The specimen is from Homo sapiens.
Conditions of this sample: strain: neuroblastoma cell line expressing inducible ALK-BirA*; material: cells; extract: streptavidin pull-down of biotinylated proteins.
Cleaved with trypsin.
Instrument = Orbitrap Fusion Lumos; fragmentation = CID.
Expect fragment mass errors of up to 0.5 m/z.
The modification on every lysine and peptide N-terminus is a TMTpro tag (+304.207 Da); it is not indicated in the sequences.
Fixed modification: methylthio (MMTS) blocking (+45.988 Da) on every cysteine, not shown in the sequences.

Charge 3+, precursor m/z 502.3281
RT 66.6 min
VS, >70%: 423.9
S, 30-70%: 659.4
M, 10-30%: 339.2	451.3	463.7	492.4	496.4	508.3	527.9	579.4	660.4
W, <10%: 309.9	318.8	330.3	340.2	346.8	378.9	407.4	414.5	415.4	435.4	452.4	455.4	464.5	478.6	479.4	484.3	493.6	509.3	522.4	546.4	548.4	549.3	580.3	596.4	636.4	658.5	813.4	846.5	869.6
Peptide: QIIPLQGK
ID confidence: 98%
Modifications: only the fixed ones
Chemical formula: C57[13C]14H123N13[15N]4O17
Precursor mass error: -0.6 ppm
Share of listed intensity explained: 64%
Bond coverage: 6 of 7
Measured neutral mass: 1503.962 Da
Ion assignments:
423.9  y5^2
659.4  b3
508.3  y2
527.9  b7^2
451.3  y1
660.4  b3 M+1
496.4  parent-H2O^3
318.8  y3^2
435.4  b5^2
636.4  y3
378.9  b4^2
869.6  b5
846.5  y5
546.4  b2
509.3  y2 M+1
452.4  y1 M+1